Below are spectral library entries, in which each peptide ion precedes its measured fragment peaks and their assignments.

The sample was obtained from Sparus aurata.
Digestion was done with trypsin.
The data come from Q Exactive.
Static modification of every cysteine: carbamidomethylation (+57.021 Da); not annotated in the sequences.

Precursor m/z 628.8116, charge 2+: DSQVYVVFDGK
101.071 → 999 immonium Q
136.075 → 993 immonium Y
129.102 → 921 y1-18
898.510 → 889
120.080 → 748 immonium F
110.071 → 481
147.112 → 466 y1
237.133 → 425
175.118 → 414
774.345 → 370
688.375 → 359
357.212 → 343
102.055 → 342
339.201 → 308
244.128 → 300
827.425 → 299 y7
466.227 → 266 y4
204.133 → 265 y2
226.117 → 262
257.112 → 257
104.053 → 255
288.202 → 240
130.086 → 239 y1-17
370.194 → 228
312.117 → 221
313.112 → 220 b3-18
597.333 → 215
887.426 → 213
186.123 → 205 y2-18
249.159 → 203
201.123 → 201
664.303 → 201
565.296 → 200 y5
215.138 → 192
185.091 → 187
344.691 → 180
319.159 → 173 y3
173.128 → 163
185.164 → 159
187.143 → 155
211.143 → 155
183.076 → 154
199.180 → 152
331.123 → 151 b3
926.496 → 150 y8
183.149 → 149
244.164 → 143
474.240 → 142
263.138 → 141
159.091 → 140
197.128 → 139
129.065 → 137
703.306 → 136
342.201 → 133
157.097 → 132
141.102 → 130
88.039 → 130 a1
216.097 → 130
654.305 → 129
155.081 → 129
664.363 → 128 y6
183.112 → 127
115.086 → 125
175.071 → 123 a2
Conf.: firm, 99%

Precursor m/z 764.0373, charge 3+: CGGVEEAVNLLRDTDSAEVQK
275.080 → 999 b3
959.483 → 379
218.059 → 377 b2
346.153 → 259 a4
894.962 → 227 y16(2+) isotope
258.144 → 223 y2-17
275.171 → 212 y2
1037.526 → 191
199.180 → 182 int(LL-28)
894.458 → 173 y16(2+)
1299.603 → 159
374.240 → 144 y3
958.982 → 144 y17(2+)
953.504 → 140
661.352 → 129 y6
257.160 → 128 y2-18
829.936 → 120 y15(2+)
1642.805 → 117
606.323 → 113
374.149 → 112 b4
1066.039 → 112 y20(2+) isotope
806.441 → 112
1301.603 → 110
1286.644 → 107
1024.545 → 105
240.134 → 96
950.473 → 93 y17-17(2+)
230.059 → 86
1544.729 → 86
190.064 → 82 a2
1413.697 → 82
330.129 → 81 int(EEA)
1009.522 → 80
1643.786 → 79
329.127 → 76
1257.616 → 75
1065.538 → 75 y20(2+)
347.101 → 72
1415.702 → 70
259.092 → 68 int(EE)
1214.615 → 67
2281.714 → 66
228.134 → 65 int(NL)
745.388 → 64
258.054 → 64
1116.420 → 64
1543.717 → 63
1008.515 → 63 y18(2+)
794.922 → 62
1037.026 → 62 y19(2+)
758.371 → 62
239.150 → 60
1768.040 → 60
229.118 → 59 int(VE)
227.175 → 57 int(LL)
256.092 → 56
173.038 → 55
1384.661 → 54
1700.823 → 54
276.064 → 53
2114.030 → 52
288.119 → 52 int(SAE)
1771.863 → 52
1513.745 → 51
Conf.: firm, 99%

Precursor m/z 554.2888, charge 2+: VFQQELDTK
120.080 → 999 immonium F
86.097 → 799 immonium L/I
219.148 → 470 a2
129.102 → 417 y1-18
136.075 → 318
248.159 → 316 y2
147.112 → 310 y1
84.081 → 303 immonium K-17
101.071 → 291 immonium Q
110.071 → 236
84.045 → 193 immonium E-18
130.086 → 168 y1-17
239.113 → 159
844.401 → 159 y7-17
175.118 → 142
733.368 → 125 y6
173.128 → 121
102.055 → 110 immonium E
217.132 → 108
861.427 → 107 y7
605.311 → 105 y5
240.097 → 102
87.055 → 102
247.143 → 100 b2
476.270 → 99 y4
276.133 → 97 int(FQ)
242.149 → 97
363.185 → 96 y3
869.588 → 88
201.122 → 85
776.403 → 84
629.334 → 82
369.138 → 82
422.212 → 79 y7-18(2+)
171.112 → 76
716.342 → 75 y6-17
104.053 → 74
157.133 → 71
197.127 → 68
129.065 → 66
88.040 → 64 immonium D
596.265 → 63
1008.493 → 62 y8
131.117 → 61
126.055 → 61
246.180 → 59
214.154 → 59
843.415 → 59 y7-18
249.159 → 58
165.102 → 57
185.128 → 57
532.282 → 56
272.170 → 55
363.699 → 53
310.150 → 51
412.225 → 49
215.138 → 49
230.149 → 49 y2-18
726.390 → 49
199.107 → 49
218.058 → 48
251.149 → 47
460.751 → 47
545.855 → 46
Conf.: firm, 99%

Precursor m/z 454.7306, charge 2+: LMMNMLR
86.097 → 999 immonium L/I
120.081 → 495
169.133 → 268
72.081 → 249
217.136 → 189 a2
664.325 → 188 y5
70.066 → 162
129.102 → 152
141.102 → 146
175.119 → 142 y1
219.149 → 123
84.081 → 108
147.112 → 105
88.040 → 95
234.123 → 85
136.075 → 84
159.091 → 77
104.053 → 76 immonium M
587.292 → 75
272.175 → 64
609.323 → 64
645.355 → 62
533.285 → 62 y4
110.071 → 60
84.045 → 58
662.348 → 57
130.086 → 55
74.061 → 49
795.353 → 46
87.056 → 46 immonium N
288.202 → 45 y2
530.328 → 44
350.134 → 40
130.065 → 40
102.055 → 39
200.139 → 38
245.132 → 38 b2
260.196 → 35
581.375 → 33
333.192 → 32
480.281 → 32
187.086 → 32
217.097 → 31
228.145 → 31
201.123 → 29
401.286 → 29
246.090 → 28
101.071 → 27
233.164 → 27
132.081 → 26
271.175 → 25 y2-17
291.191 → 25
217.082 → 23
175.086 → 22
300.170 → 22
330.165 → 21
158.092 → 21 y1-17
185.164 → 21
226.118 → 21
472.267 → 21
173.128 → 19
183.112 → 19
591.313 → 19
170.060 → 18
Conf.: firm, 98%

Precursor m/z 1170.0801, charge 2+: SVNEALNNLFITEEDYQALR
1384.673 → 999 y11
1124.521 → 929 y9
1237.604 → 744 y10
1725.841 → 508 y14
650.361 → 399 y5
1611.800 → 346 y13
315.129 → 327 int(NEA)
244.093 → 312 int(NE)
1838.930 → 274 y15
1497.759 → 268 y12
1023.472 → 242 y8
894.427 → 180 y7
483.221 → 170 b5-18
501.230 → 167 b5
175.119 → 147 y1
272.171 → 139
1739.760 → 137
1179.559 → 132
1364.596 → 130
359.240 → 124 y3
765.386 → 119 y6
955.483 → 115 b9
301.150 → 108 b3
430.192 → 102 b4
938.459 → 100 b9-17
1624.747 → 96
596.301 → 94 b6-18
1708.817 → 92 y14-17
487.298 → 92 y4
297.119 → 85 int(NEA-18)
1235.552 → 82
825.372 → 81 b8-17
1511.675 → 81
1909.953 → 81 y16
216.097 → 81 int(NE-28)
808.348 → 70
342.177 → 70 int(LNN)
187.107 → 67 b2
1051.499 → 65
1366.656 → 63 y11-18
228.134 → 62 int(LN)
1120.529 → 61
991.481 → 60
428.213 → 58 int(NEAL)
732.405 → 56
466.193 → 56
842.402 → 54 b8
483.252 → 53
579.279 → 53
910.462 → 51
1148.884 → 51
1479.751 → 50 y12-18
920.440 → 50
1911.964 → 49
1394.666 → 48
412.181 → 48 b4-18
1085.533 → 48 b10-17
456.208 → 48
287.135 → 46
226.082 → 45 int(NE-18)
569.293 → 45
438.198 → 44
1219.596 → 42 y10-18
229.093 → 42 int(NN)
Conf.: firm, 99%